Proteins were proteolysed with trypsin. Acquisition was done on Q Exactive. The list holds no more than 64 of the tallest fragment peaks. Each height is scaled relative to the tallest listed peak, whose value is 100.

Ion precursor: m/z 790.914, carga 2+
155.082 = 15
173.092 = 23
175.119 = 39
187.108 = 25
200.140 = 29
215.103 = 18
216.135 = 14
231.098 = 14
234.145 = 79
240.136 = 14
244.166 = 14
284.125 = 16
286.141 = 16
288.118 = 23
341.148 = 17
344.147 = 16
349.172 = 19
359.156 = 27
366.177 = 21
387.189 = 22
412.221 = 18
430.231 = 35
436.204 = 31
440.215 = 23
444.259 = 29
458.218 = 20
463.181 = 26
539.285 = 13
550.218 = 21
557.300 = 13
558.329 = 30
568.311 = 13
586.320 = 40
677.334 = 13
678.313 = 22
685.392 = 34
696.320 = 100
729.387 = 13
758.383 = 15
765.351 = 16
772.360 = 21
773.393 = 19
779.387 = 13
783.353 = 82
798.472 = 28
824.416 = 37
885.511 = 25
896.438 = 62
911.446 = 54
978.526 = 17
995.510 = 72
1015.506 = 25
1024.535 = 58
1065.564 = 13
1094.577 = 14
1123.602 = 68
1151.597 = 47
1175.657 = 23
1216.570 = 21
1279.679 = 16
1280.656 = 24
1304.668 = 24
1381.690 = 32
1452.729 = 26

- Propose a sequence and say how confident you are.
  KATEGVVISPYSDSK
Posterior probability: 0.99

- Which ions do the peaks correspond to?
  155.082 AT-H2O internal; 173.092 AT internal; 200.140 b2; 216.135 y2-H2O; 231.098 TE internal; 234.145 y2; 286.141 EGV internal; 288.118 TEG internal; 349.172 y3; 359.156 ATEG internal; 387.189 TEGV internal; 412.221 b4-H2O; 430.231 b4; 436.204 y4; 440.215 y8-NH3^2; 463.181 PYSD internal; 539.285 y10-NH3^2; 550.218 PYSDS internal; 558.329 a6; 568.311 b6-H2O; 586.320 b6; 678.313 y6-H2O; 685.392 b7; 696.320 y6; 765.351 y7-H2O; 783.353 y7; 798.472 b8; 885.511 b9; 896.438 y8; 995.510 y9; 1094.577 y10; 1151.597 y11; 1381.690 y13; 1452.729 y14

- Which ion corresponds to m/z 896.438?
  m/z 896.438: y8, the last 8 residues (ISPYSDSK), charge 1+.

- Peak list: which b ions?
  b2, b4, b6, b7, b8 and b9.

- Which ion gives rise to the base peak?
  The peak at m/z 696.320 is assigned to y6, which represents the last 6 residues (PYSDSK), charge 1+.

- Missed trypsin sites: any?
  Number missed: 1, directly after K1.